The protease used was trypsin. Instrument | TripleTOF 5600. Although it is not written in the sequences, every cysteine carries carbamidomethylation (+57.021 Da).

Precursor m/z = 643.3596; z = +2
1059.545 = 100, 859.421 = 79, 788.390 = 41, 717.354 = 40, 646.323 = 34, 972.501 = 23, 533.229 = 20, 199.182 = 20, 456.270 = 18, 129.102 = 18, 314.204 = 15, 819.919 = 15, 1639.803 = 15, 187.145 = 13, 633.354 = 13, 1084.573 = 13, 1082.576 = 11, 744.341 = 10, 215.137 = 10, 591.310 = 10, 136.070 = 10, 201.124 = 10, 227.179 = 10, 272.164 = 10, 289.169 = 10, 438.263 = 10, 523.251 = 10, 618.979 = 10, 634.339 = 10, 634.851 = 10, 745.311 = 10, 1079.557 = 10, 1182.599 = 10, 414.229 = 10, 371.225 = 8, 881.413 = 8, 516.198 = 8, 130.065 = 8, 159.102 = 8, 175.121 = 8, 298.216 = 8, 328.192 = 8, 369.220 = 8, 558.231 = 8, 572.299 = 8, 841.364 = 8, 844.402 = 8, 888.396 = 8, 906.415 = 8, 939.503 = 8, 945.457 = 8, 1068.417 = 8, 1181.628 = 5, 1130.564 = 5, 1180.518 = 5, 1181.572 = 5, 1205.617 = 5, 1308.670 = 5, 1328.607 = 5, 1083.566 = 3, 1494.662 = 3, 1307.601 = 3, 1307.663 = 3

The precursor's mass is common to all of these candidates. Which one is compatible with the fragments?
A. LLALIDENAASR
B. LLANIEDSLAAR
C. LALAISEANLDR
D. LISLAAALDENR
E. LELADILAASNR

(D)

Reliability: almost certain, 99%
Assigned peaks: 175.12 y1+, 199.18 a2+, 201.12 int(IS), 227.18 b2+, 314.20 b3+, 516.20 y4-NH3+, 533.23 y4+, 634.85 p-NH3++, 646.32 y5+, 717.35 y6+, 788.39 y7+, 859.42 y8+, 972.50 y9+, 1059.55 y10+